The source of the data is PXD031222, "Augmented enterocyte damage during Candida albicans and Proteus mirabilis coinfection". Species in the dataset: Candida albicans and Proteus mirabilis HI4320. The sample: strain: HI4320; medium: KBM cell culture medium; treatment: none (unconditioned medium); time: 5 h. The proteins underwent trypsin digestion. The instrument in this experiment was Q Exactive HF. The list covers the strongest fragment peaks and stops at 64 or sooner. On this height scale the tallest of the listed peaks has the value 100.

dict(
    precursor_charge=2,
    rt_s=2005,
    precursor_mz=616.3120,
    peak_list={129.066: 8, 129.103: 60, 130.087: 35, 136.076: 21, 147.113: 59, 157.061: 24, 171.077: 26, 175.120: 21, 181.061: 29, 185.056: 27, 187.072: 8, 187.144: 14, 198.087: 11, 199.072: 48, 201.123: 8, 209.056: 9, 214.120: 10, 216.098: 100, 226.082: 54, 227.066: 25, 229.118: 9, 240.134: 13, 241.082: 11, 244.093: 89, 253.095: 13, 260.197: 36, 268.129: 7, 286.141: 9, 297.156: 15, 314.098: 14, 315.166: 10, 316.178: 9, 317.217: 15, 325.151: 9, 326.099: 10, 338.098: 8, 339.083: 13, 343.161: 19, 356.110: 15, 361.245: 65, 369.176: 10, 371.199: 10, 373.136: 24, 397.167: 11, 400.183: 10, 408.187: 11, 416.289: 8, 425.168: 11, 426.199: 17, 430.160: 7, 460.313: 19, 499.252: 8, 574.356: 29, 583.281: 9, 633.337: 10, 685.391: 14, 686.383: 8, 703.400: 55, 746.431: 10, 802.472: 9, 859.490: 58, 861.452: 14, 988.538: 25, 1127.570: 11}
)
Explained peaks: y1-H2O = 129.103 | y1-NH3 = 130.087 | y1 = 147.113 | int(EG) = 187.072 | int(VT) = 201.123 | int(NV) = 214.120 | a2 = 216.098 | b2-H2O = 226.082 | b2-NH3 = 227.066 | int(VE) = 229.118 | b2 = 244.093 | y2 = 260.197 | int(EGV-H2O) = 268.129 | int(EGV) = 286.141 | int(NVT-H2O) = 297.156 | int(NVT) = 315.166 | int(VEN-H2O) = 325.151 | int(VEN) = 343.161 | b3-NH3 = 356.110 | y3 = 361.245 | b3 = 373.136 | int(GVEN) = 400.183 | b4 = 430.160 | y4 = 460.313 | y5 = 574.356 | y6-H2O = 685.391 | y6 = 703.400 | y7 = 802.472 | y8 = 859.490 | y9 = 988.538
Match: NEEGVENVTLK, 0.99
Molecular formula: C51H86N14O21 | Precursor mass error: +0.2 ppm | Intensity explained: 65% | Cleavages seen: 9 of 10 | Protein: Dimethyl sulfoxide reductase chain A (dmsA, B4EZ02) | Taxon: Proteus mirabilis